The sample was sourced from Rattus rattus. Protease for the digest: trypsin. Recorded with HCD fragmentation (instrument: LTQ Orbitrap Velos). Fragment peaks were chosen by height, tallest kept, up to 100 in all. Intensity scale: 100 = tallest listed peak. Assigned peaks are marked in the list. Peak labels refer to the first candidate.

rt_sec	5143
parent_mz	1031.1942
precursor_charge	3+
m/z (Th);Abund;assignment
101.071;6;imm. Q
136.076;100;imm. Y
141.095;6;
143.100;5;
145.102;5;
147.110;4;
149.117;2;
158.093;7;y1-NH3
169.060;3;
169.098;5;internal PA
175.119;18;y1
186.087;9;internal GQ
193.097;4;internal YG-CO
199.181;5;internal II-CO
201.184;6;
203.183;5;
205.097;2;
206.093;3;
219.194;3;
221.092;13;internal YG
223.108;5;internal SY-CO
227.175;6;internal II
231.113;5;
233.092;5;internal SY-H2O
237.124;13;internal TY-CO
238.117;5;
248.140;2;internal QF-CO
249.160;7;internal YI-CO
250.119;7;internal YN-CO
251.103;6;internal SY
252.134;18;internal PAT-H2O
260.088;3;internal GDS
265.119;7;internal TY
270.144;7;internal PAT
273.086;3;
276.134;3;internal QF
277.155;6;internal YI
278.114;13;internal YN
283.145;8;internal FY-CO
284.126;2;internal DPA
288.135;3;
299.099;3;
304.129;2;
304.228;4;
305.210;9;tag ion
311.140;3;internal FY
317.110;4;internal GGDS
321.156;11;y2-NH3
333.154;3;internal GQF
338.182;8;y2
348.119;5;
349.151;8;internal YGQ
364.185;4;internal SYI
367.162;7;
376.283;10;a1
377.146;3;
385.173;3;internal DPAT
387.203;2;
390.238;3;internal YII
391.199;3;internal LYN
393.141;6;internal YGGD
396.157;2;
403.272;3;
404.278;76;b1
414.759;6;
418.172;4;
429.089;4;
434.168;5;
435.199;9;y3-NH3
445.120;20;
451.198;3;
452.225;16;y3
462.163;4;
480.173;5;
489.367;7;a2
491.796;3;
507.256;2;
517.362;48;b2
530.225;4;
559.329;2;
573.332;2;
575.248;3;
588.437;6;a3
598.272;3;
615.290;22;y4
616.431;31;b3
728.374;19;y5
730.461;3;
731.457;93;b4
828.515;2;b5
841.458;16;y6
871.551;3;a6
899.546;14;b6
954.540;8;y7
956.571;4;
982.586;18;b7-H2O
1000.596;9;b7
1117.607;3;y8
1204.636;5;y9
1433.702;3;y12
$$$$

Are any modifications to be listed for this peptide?
Yes. The peptide carries the following: an iTRAQ 8-plex tag on the N-terminus.

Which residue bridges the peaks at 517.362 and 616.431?
The two peaks differ by 99.069; this matches valine (V), residue mass 99.068.

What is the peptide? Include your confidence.
  [iTRAQ8plex]-VLVDPATYGQFYGGDSYIILYNYR, probability 99%

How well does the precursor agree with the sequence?
Computed m/z 1031.1955, giving -1.2 ppm error.

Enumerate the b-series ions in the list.
b1, b2, b3, b4, b5, b6 and b7.

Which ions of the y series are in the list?
y1, y2, y3, y4, y5, y6, y7, y8, y9 and y12.